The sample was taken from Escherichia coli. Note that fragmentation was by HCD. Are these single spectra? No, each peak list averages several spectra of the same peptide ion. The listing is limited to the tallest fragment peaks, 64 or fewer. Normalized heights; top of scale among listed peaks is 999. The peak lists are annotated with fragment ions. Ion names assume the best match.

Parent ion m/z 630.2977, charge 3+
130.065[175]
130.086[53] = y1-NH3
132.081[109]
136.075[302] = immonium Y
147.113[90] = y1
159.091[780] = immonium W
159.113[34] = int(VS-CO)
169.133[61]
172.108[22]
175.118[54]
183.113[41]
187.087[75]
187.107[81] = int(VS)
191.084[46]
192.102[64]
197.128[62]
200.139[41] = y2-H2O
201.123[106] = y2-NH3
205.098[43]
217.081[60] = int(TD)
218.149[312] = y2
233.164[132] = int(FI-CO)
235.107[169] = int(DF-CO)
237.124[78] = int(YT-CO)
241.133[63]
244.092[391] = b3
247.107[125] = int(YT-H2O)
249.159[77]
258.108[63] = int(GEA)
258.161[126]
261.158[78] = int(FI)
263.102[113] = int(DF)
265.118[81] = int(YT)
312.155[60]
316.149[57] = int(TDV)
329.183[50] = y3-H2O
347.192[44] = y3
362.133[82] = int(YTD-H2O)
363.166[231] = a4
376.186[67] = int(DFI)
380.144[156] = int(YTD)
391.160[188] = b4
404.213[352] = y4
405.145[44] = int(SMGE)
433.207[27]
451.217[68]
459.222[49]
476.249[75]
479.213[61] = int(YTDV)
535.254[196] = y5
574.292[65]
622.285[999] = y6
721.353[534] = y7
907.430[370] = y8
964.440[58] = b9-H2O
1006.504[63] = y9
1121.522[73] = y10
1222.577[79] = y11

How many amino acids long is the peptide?
It contains 17 residues.

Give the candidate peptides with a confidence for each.
GADFIYTDVWVSMGEAK - firm

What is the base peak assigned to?
m/z: 622.285 | Ion: y6 | Description: the last 6 residues (SMGEAK), charge 1+